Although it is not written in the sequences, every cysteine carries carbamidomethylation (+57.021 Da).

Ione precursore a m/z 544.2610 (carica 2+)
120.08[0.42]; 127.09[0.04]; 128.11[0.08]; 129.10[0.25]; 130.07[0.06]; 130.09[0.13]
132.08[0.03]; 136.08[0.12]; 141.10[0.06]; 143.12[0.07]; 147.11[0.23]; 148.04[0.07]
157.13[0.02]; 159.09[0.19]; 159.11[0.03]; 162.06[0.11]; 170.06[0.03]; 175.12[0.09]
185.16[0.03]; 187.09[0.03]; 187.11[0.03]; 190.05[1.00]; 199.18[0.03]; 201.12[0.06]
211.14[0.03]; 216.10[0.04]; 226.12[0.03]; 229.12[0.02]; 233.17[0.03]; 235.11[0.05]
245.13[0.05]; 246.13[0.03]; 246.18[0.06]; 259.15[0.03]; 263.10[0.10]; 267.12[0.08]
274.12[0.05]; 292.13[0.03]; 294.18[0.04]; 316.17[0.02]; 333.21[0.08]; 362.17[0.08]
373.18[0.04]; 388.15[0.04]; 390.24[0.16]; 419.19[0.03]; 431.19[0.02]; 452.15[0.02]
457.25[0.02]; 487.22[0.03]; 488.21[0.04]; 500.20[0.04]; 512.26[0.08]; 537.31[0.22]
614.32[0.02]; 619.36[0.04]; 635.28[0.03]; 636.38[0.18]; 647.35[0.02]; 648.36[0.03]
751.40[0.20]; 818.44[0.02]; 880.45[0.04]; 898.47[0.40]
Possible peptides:
* [+42.0106]-M[+15.9949]FDVFGSVK (confidence 0.99)
Molecular formula: C50H74N10O15S
Matched intensity: 69%
Bond coverage: 8 of 8
Order not fixed by the main ion series: none
Interpreted peaks:
120.08  imm. F
129.10  y1-H2O
130.09  y1-NH3
147.11  y1
162.06  a1
187.11  y4-NH3++
190.05  b1
235.11  int(FD-CO)
246.18  y2
263.10  int(FD)
274.12  int(FGS-H2O)
292.13  int(FGS)
333.21  y3
362.17  int(FDV)
388.15  b3-CH4SO
390.24  y4
419.19  int(DVFG)
452.15  b3
487.22  b4-CH4SO
512.26  p-CH4SO++
537.31  y5
636.38  y6
751.40  y7
898.47  y8

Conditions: Sample source (organism): Bombyx mori. Recorded for this sample: material: whole animal; time: pupa, day 3 post-pupation; stage: pupa. Protease for the digest: trypsin. For these measurements the instrument was Orbitrap Exploris 480 and fragmentation was done by HCD.